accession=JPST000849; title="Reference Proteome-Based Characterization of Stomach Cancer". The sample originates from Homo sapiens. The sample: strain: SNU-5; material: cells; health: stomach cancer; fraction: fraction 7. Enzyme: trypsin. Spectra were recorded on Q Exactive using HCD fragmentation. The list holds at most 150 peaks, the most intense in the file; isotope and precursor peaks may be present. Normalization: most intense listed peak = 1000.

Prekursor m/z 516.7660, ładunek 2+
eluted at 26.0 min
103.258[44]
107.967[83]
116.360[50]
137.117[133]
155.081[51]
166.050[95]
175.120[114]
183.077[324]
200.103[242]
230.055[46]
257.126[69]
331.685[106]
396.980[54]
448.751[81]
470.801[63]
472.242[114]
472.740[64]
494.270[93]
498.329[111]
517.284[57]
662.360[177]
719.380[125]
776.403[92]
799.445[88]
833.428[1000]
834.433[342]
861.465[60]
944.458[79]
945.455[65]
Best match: AQGGGPATAFR
How sure: high, 99%
PTMs: none
Molecular formula: C44H69N15O14
Intensity explained: 76%
Backbone bonds with an ion: 6 of 10
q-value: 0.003
Protein match: Integrin beta-4 (ITGB4, P16144)
Residues: 1681-1691
Neutral mass: 1031.517 Da
Cleavage: one end was not made by the enzyme
Stretches of unproven order: A1-Q2, P6-A7, T8-F10
Peak assignments:
- 833.43: y9+
- 834.43: y9+ isotope
- 183.08: b2-NH3+
- 200.10: b2+
- 662.36: y6+
- 719.38: y7+
- 175.12: y1+
- 472.24: y10-H2O++
- 331.69: y6++
- 494.27: y4+
- 776.40: y8+
- 944.46: y10-NH3+
- 257.13: b3+
- 945.46: y10-NH3+ isotope
- 472.74: y10-H2O++ isotope
- 155.08: internal GP